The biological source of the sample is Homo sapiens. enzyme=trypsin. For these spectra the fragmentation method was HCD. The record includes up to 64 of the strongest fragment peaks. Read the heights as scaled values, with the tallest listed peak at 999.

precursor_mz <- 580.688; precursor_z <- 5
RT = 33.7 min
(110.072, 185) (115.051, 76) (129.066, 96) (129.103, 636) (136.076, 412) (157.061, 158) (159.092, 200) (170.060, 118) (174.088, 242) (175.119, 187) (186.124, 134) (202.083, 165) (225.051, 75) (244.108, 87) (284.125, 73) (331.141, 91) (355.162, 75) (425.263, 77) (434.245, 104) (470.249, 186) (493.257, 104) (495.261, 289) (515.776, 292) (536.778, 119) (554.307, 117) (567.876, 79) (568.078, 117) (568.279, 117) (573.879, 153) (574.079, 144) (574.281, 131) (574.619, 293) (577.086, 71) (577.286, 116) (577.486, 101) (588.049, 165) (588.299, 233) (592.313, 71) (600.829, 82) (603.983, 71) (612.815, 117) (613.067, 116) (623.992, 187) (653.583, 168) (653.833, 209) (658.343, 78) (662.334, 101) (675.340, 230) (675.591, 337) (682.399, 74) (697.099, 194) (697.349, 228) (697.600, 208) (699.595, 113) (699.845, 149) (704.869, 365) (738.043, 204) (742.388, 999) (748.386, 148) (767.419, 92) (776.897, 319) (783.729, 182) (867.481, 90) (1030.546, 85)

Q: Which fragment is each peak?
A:
y1	175.119
y3	425.263
y4	554.307
y5	682.399
y7	867.481
y7++	434.245
y8	1030.546
y8++	515.776
y10++	600.829
y11++	658.343
y13++	742.388
y13+++	495.261
y17+++	623.992
y18+++	662.334
y21+++	738.043
y22+++	783.729
b2	202.083
y10-NH3++	592.313
a2	174.088
precursor-H2O^5	577.086
precursor-NH3^5	577.286
int PAD	284.125
int PADA	355.162
immonium H	110.072
immonium Y	136.076
precursor-NH3^5 13C	577.486

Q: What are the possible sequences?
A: NSSYVHGGLDSNGKPADAVYGQKEIHR, probability 0.99

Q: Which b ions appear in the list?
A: b2.

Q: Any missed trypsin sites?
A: Missed after K23; count 1.

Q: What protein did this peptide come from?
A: Ras GTPase-activating protein-binding protein 1 (G3BP1, Q13283), residues 37 to 63.

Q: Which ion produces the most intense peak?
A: What appears at m/z 742.388 is y13++, namely the last 13 residues (PADAVYGQKEIHR), charge 2+.